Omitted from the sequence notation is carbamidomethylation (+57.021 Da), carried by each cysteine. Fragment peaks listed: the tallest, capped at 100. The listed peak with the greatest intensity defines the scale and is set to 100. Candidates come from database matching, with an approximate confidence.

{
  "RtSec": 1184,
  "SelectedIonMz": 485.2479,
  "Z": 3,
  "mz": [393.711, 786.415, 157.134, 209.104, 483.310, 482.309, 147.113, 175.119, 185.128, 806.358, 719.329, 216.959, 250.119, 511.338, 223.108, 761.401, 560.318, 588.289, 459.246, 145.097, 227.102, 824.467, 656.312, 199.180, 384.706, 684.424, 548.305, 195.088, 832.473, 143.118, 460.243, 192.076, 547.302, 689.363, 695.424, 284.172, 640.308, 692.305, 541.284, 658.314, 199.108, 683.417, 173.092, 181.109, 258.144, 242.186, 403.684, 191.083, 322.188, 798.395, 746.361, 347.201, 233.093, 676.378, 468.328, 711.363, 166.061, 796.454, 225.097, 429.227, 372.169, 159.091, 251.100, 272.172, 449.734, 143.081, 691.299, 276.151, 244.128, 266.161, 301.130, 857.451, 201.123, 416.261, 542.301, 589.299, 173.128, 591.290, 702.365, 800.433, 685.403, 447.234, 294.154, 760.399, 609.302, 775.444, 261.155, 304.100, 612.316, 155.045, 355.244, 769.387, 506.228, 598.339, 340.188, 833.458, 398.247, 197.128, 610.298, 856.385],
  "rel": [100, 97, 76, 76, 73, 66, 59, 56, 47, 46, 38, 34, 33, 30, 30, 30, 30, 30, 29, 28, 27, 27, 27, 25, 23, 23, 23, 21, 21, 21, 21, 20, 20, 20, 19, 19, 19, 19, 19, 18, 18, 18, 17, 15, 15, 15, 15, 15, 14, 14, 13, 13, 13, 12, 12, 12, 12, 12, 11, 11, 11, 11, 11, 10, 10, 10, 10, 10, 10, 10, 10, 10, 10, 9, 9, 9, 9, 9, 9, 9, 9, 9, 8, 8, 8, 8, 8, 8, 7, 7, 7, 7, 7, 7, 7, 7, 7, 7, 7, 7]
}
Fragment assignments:
173.09	b3^2
175.12	y1
258.14	b2
272.17	y2
460.24	y4
598.34	y6-H2O
640.31	b13^2
760.40	y8
Assignment: KESSYVGSVGTSPR
Conf.: 85%
Molecular formula: C61H100N18O23; Calculated monoisotopic mass: 1452.7209 Da; Precursor mass error: +0.7 ppm; Explained intensity: 7%; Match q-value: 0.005; Protein match: FERM and PDZ domain containing 3 (FRMPD3, G3X6D0); Residues: 498-511; Organism: Bos taurus; Measured neutral mass: 1452.722 Da; Residues the ladder does not order: K1-E2, S4-V6, G7-G10, T11-S12

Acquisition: The sample analysed here came from Bos taurus. The sample: material: anterior pituitary; time: 21 weeks of age. Enzymatic digestion was performed using trypsin. Spectra from Q Exactive HF, fragmentation method HCD.